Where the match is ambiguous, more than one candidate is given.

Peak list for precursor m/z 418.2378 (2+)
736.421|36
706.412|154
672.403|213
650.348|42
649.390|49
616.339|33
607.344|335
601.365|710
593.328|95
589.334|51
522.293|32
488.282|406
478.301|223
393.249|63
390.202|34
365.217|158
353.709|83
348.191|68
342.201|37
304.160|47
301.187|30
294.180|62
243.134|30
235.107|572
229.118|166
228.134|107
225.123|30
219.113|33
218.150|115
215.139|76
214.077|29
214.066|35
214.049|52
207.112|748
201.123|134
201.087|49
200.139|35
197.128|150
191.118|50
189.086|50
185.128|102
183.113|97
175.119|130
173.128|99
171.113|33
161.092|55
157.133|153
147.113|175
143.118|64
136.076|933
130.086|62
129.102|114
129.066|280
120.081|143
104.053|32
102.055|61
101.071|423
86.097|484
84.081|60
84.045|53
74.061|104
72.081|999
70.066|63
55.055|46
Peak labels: 72.081 is Imm-V | 86.097 is Imm-L/I | 101.071 is a2+ | 607.344 is y5+ | 129.066 is b2+ | 478.301 is y4+ | 147.113 is y1+ | 365.217 is y3+ | 706.412 is y6+ | 120.081 is Imm-F | 201.123 is y2-NH3+ | 218.150 is y2+ | 129.102 is y1-H2O+ | 228.134 is b3+ | 353.709 is y6++ | 348.191 is y3-NH3+ | 130.086 is y1-NH3+ | 102.055 is Imm-E | 84.081 is Imm-K-NH3 | 84.045 is Imm-E-H2O | 589.334 is y5-H2O+ | 342.201 is VEI internal | 200.139 is a3+ | 390.202 is EIF internal
Peptide: GAVEIFAK picked at isotope +1
Estimated probability: 0.90
Lower-ranked matches: YALALER (prob. 0.10)
Modified residues: none; Intensity explained: 43%; Bonds covered: 6 of 7; Order not fixed by the main ion series: G1-A2

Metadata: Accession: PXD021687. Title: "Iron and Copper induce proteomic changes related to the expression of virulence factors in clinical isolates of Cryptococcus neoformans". The sample was prepared from Cryptococcus neoformans VNI. Sample details: strain: clinical isolate 2807 (VNI); material: cytoplasmic protein extract of yeast cells; medium: minimal medium. Protease for the digest: trypsin. The experiment used Q Exactive HF as its mass spectrometer.